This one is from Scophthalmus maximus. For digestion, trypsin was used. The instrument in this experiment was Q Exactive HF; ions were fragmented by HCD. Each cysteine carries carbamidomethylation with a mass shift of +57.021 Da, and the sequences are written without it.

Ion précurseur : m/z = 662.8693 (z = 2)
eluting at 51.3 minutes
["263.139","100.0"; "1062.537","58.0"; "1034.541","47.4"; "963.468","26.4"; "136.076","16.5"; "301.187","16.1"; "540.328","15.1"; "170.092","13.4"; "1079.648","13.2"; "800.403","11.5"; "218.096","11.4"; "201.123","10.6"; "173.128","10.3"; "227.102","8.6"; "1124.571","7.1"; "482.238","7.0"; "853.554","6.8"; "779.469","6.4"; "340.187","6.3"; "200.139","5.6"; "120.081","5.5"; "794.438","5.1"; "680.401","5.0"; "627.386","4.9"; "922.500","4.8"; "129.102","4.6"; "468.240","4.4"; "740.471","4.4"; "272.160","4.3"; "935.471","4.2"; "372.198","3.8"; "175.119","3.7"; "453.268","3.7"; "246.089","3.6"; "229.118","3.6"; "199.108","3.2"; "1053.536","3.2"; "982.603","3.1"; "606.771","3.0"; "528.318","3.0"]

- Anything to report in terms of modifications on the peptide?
  No reportable modification.

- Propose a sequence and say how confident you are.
  NMPELLVQVPGK (high)

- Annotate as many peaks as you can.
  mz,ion
129.102,y1-H2O
218.096,a2
246.089,b2
301.187,y3
528.318,y5
540.328,y10++
627.386,y6
740.471,y7
853.554,y8
982.603,y9
1079.648,y10

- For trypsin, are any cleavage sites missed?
  Count: 0.